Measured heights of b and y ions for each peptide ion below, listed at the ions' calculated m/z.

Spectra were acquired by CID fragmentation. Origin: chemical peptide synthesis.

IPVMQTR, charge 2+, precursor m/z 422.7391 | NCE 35
175.119 3 y1
211.144 10 b2
276.167 1 y2
310.213 8 b3
317.671 9 y5++
366.197 100 y6++
404.225 14 y3
535.266 29 y4
569.312 3 b5
634.334 27 y5
670.359 2 b6
731.387 16 y6

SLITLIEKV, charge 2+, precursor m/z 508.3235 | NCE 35
201.123 37 b2
246.181 15 y2
314.207 22 b3
375.224 13 y3
408.265 32 y7++
415.255 15 b4
449.784 100 b8++
464.808 5 y8++
488.308 35 y4
528.339 23 b5
601.392 13 y5
641.423 27 b6
702.440 64 y6
770.466 30 b7
815.524 74 y7
898.561 34 b8

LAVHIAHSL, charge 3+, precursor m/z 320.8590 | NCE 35
110.071 1 Imm-H
132.102 3 y1
185.128 6 b2
211.132 2 b4++
219.134 3 y2
267.674 3 b5++
270.661 5 y5++
284.197 7 b3
303.192 8 b6++
339.190 6 y6++
371.722 5 b7++
388.724 43 y7++
415.238 16 b8++
421.256 3 b4
424.243 100 y8++
427.230 5 y4
540.314 2 y5

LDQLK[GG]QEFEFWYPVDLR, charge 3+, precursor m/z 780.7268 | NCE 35
288.203 12 y2
300.179 4 y5++
356.703 1 b5++
357.177 6 b3
381.711 3 y6++
403.230 2 y3
470.261 5 b4
474.751 4 y7++
485.254 1 b7++
502.298 3 y4
548.285 3 y8++
599.351 100 y5
612.806 1 y9++
623.309 5 b9++
686.340 4 y10++
696.843 7 b10++
712.399 13 b5
750.862 2 y11++
762.414 62 y6
789.883 7 b11++
814.891 6 y12++
840.457 6 b6
871.415 16 b12++
919.941 1 b13++
935.960 17 y13++
948.494 28 y7
969.500 6 b7
992.502 6 y14++
1026.989 3 b15++
1056.531 3 y15++
1083.531 1 b16++
1095.562 9 y8
1114.045 2 y16++
1116.568 4 b8
1224.605 3 y9
1245.611 6 b9
1392.679 5 b10
1578.759 2 b11
1741.822 2 b12

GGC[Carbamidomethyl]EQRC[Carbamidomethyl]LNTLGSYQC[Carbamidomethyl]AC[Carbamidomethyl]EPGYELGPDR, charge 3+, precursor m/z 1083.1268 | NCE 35
387.199 3 y3
444.220 10 y4
502.246 2 y9++
557.304 10 y5
645.290 3 b11++
646.782 1 y11++
686.347 15 y6
688.283 4 b6
717.317 2 b13++
762.316 4 y13++
798.848 2 b14++
826.346 6 y14++
848.314 2 b7
849.410 5 y7
862.878 8 b15++
906.432 5 y8
907.877 3 y15++
942.893 10 b16++
951.393 4 y16++
961.398 13 b8
978.411 9 b17++
979.904 26 y17++
1003.484 100 y9
1036.446 13 y18++
1058.427 14 b18++
1075.441 4 b9
1122.948 32 b19++
1132.527 19 y10
1143.991 4 y20++
1171.474 3 b20++
1176.488 8 b10
1199.985 3 b21++
1280.549 2 y22++
1281.517 11 b22++
1289.573 23 b11
1292.558 20 y11
1346.038 7 b23++
1346.594 17 b12
1358.599 2 y23++
1363.595 15 y12
1402.580 18 b24++
1422.629 4 y24++
1431.091 7 b25++
1433.626 5 b13
1487.150 1 y25++
1523.625 14 y13
1537.131 5 b27++
1596.689 6 b14
1651.684 5 y14
1724.748 2 b15
1814.747 1 y15
1958.801 3 y17

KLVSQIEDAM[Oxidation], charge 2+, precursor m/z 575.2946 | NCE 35
166.053 15 y1
237.090 19 y2
242.186 4 b2
335.218 2 b6++
341.255 64 b3
352.117 32 y3
399.740 1 b7++
428.287 14 b4
457.253 4 b8++
481.160 52 y4
492.772 8 b9++
556.345 40 b5
594.244 38 y5
669.429 84 b6
722.303 11 y6
798.472 64 b7
809.335 85 y7
908.403 11 y8
913.499 34 b8
984.536 100 b9
1021.487 2 y9

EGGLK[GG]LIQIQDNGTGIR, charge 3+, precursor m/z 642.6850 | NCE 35
244.093 3 b3
288.203 2 y2
300.161 2 b5++
345.224 8 y3
356.703 9 b6++
357.177 16 b4
366.685 2 y7++
413.245 5 b7++
430.715 9 y8++
446.272 6 y4
477.274 3 b8++
487.257 26 y9++
503.294 14 y5
533.816 12 b9++
551.286 32 y10++
597.846 12 b10++
599.315 16 b5
607.828 23 y11++
617.337 16 y6
655.359 6 b11++
664.370 47 y12++
712.399 14 b6
732.363 37 y7
740.891 3 b13++
785.439 100 y13++
791.415 3 b14++
819.926 4 b15++
825.483 16 b7
841.981 3 y14++
860.422 24 y8
870.492 6 y15++
876.468 4 b16++
899.003 4 y16++
953.541 7 b8
973.506 11 y9
1066.625 2 b9
1101.565 2 y10
1423.754 1 b12

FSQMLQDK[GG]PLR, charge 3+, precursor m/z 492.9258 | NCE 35
175.119 12 y1
193.132 5 y3++
235.108 27 b2
288.203 5 y2
314.200 24 y4++
363.166 14 b3
371.714 42 y5++
385.256 100 y3
435.743 24 y6++
546.761 9 b8++
557.805 55 y8++
595.287 4 b9++
607.291 21 b5
621.835 75 y9++
627.394 21 y4
651.829 5 b10++
665.351 70 y10++
735.349 7 b6
742.421 30 y5
850.376 5 b7
870.479 7 y6
983.563 2 y7
1092.514 1 b8